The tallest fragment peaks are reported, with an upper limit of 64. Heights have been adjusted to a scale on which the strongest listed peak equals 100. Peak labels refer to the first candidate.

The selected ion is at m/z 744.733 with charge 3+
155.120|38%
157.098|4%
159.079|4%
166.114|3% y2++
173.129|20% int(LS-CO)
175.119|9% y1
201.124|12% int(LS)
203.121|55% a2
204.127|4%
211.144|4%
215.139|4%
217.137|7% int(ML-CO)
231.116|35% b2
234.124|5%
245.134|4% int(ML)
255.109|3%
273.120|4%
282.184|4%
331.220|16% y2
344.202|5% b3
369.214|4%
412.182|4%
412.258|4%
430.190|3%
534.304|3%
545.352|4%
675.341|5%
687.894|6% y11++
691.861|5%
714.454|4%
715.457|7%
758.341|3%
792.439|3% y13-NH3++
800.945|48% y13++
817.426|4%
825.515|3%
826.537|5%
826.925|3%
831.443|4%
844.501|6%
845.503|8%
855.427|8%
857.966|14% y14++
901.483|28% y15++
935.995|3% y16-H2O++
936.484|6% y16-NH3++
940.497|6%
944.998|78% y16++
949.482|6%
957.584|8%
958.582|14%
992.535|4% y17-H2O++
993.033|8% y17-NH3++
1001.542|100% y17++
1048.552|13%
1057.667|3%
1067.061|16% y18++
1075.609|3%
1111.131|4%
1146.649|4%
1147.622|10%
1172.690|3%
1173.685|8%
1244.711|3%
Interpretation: VMLSSNPELLQLYQAVDRR
Probability: 99%
Chemical formula: C97H162N28O30S
Bonds covered: 9 of 18
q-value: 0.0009
Observed mass: 2231.177 Da

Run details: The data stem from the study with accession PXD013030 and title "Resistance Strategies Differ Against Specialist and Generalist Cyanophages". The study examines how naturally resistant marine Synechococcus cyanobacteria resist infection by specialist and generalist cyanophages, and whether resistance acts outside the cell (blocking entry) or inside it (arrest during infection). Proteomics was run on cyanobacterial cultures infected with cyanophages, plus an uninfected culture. The sample: organism: Synechococcus; treatment: cyanophage infection. Protein cleavage by trypsin. Instrument used: Q Exactive. Fragmentation used: HCD.